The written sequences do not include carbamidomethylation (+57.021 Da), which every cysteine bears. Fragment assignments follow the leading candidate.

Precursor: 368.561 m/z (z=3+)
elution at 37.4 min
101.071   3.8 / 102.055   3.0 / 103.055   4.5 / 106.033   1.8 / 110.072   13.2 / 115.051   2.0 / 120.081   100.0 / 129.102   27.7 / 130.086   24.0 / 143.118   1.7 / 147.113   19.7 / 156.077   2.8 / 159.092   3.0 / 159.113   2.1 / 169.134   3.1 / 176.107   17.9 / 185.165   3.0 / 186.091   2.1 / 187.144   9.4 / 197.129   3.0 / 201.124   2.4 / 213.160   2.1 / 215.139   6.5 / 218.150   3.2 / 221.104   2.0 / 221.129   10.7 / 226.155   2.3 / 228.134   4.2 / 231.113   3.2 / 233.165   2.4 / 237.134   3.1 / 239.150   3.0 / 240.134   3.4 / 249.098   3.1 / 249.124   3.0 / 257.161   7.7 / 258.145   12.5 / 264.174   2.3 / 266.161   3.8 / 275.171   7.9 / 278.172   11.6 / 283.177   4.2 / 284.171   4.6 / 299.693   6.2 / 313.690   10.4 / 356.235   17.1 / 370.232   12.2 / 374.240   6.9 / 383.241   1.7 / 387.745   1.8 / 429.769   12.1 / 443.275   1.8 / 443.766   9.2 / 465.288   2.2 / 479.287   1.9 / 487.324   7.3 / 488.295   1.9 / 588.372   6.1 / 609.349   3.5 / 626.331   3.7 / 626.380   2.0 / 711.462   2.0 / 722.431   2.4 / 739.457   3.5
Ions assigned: 147.113 (y1); 218.150 (y2); 275.171 (y5++); 278.172 (b4++); 626.380 (b5); 313.690 (b5++); 739.457 (b6); 370.232 (b6++); 443.766 (b7++); 479.287 (b8++); 129.102 (y1-H2O); 130.086 (y1-NH3); 201.124 (y2-NH3); 609.349 (b5-NH3); 722.431 (b6-NH3); 711.462 (a6); 102.055 (imm E); 120.081 (imm F)
Peptide matches:
1) RRIEAIFAK, probability 99%
Mods: none
Formula: C50H86N16O12
Monoisotopic mass: 1102.6611 Da
Share of listed intensity explained: 52%
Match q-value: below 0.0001
Source protein: Calmodulin-regulated spectrin-associated protein 3 (Camsap3, Q80VC9)
Precursor neutral mass: 1102.661 Da
Order taken from the database: R1-E4

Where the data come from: Taxonomy: Mus musculus. Experimental condition: fraction: SAX fraction pH 11. Proteolysis was carried out with trypsin. Which fragmentation method? HCD.